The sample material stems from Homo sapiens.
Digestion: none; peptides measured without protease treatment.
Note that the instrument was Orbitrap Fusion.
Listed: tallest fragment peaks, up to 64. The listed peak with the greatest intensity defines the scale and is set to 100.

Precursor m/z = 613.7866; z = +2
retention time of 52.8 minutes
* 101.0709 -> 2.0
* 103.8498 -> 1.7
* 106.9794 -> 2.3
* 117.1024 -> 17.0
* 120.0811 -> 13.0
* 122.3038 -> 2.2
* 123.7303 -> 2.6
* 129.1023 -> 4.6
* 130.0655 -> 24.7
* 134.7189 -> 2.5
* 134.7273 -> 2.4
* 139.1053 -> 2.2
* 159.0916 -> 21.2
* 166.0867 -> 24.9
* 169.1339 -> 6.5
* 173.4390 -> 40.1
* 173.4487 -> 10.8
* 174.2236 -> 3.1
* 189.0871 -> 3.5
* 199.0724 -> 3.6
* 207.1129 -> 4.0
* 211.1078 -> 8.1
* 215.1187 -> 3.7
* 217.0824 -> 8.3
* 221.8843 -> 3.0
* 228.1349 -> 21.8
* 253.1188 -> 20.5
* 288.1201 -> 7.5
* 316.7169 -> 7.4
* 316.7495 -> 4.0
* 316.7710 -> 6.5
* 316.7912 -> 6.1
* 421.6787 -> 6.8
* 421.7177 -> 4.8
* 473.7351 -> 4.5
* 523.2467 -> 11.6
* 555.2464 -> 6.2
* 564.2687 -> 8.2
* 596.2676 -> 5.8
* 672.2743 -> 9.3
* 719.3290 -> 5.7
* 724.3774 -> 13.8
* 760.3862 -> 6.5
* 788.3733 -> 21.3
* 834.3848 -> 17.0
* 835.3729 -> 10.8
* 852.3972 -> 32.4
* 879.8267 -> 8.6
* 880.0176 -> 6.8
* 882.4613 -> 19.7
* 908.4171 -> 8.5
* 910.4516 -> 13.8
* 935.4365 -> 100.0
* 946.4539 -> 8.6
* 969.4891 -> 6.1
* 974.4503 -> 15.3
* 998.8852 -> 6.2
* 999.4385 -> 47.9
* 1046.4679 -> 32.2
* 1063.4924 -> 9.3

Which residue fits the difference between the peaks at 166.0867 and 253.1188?
The spacing comes out at 87.0321. That corresponds to serine (S), residue mass 87.0320.

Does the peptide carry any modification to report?
Yes. What should be reported: oxidation on M3.

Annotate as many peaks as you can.
101.0709 is imm. Q, 120.0811 is imm. F, 159.0916 is imm. W, 166.0867 is y1, 211.1078 is b2-NH3, 228.1349 is b2, 253.1188 is y2, 555.2464 is y8-H2O++, 724.3774 is b6-CH4SO, 788.3733 is b6, 834.3848 is y6-H2O, 835.3729 is y6-NH3, 852.3972 is y6, 910.4516 is b7-CH4SO, 935.4365 is y7-CH4SO, 946.4539 is a7, 974.4503 is b7, 999.4385 is y7, 1063.4924 is y8-CH4SO

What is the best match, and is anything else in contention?
VQM(+15.99)QREWSF
Estimated confidence: 99%

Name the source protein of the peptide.
Fanconi anemia group A protein (FANCA, O15360), residues 340 to 348.

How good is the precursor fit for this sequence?
The m/z calculates to 613.7848, so the error is +3.0 ppm.